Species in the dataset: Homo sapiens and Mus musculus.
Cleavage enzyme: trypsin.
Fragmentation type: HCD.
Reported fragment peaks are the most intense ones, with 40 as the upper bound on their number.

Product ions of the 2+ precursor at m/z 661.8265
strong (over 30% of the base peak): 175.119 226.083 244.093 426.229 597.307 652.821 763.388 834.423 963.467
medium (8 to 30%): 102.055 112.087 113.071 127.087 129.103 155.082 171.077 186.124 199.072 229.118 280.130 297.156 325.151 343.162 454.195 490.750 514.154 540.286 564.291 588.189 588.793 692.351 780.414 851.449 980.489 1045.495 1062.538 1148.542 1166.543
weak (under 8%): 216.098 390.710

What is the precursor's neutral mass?
1321.638 Da [(m/z − 1.00728) × 2].

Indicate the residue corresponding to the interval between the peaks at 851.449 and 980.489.
They sit 129.040 apart, and that matches glutamate (E) (residue mass 129.043).

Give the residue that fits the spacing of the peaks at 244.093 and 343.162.
Gap: 99.069 | Match: valine (V) | Residue mass: 99.068

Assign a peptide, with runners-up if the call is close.
ENVEAAQSYRR 99%

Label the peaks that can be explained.
- parent-H2O²⁺, 652.821
- b2, 244.093
- y1, 175.119
- y7²⁺, 426.229
- y7-NH3, 834.423
- y8-NH3, 963.467
- y10²⁺, 597.307
- b2-H2O, 226.083
- y6-NH3, 763.388
- b3-H2O, 325.151
- b3, 343.162
- R-NH3 immonium, 112.087
- y4-NH3, 564.291
- y5-NH3, 692.351
- b10, 1148.542
- y7, 851.449
- y9²⁺, 540.286
- y8, 980.489
- y9-NH3, 1062.538
- a1, 102.055
- b4-H2O, 454.195
- y8²⁺, 490.750
- y6, 780.414
- y10-NH3²⁺, 588.793
- internal-VE, 229.118
- y6²⁺, 390.710
- a2, 216.098